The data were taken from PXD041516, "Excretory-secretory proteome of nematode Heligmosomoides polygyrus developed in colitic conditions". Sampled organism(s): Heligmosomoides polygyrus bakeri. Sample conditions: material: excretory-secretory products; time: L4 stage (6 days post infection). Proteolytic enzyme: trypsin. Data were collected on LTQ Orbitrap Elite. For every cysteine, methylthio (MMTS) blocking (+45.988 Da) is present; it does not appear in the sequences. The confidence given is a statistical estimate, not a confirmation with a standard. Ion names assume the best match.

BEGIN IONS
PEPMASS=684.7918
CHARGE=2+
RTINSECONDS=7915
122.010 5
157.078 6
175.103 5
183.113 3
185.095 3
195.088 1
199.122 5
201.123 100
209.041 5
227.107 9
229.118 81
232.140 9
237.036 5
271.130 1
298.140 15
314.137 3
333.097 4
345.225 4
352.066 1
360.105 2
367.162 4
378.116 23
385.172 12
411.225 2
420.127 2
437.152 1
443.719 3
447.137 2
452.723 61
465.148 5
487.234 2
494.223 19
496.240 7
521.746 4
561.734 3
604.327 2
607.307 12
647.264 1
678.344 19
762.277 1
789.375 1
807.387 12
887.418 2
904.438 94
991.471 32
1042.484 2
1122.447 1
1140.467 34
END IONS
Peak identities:
* 201.12 = a2
* 209.04 = CS-CO internal
* 229.12 = b2
* 232.14 = y2
* 237.04 = CS internal
* 298.14 = PEA internal
* 314.14 = SPE internal
* 345.23 = y3
* 360.11 = b3-H2O
* 378.12 = b3
* 385.17 = SPEA internal
* 411.23 = PEAI internal
* 437.15 = a4
* 443.72 = y8-H2O++
* 447.14 = b4-H2O
* 452.72 = y8++
* 465.15 = b4
* 487.23 = y9-H2O++
* 494.22 = y4
* 496.24 = y9++
* 561.73 = y10-H2O++
* 607.31 = y5
* 678.34 = y6
* 762.28 = b7
* 789.38 = y7-H2O
* 807.39 = y7
* 887.42 = y8-NH3
* 904.44 = y8
* 991.47 = y9
* 1140.47 = y10
First choice: DLCSPEAICIGR
Match confidence: 99%
Molecular formula: C54H93N15O18S4
Monoisotopic mass: 1367.5706 Da
Share of listed intensity explained: 91%
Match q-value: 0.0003
Neutral mass: 1367.569 Da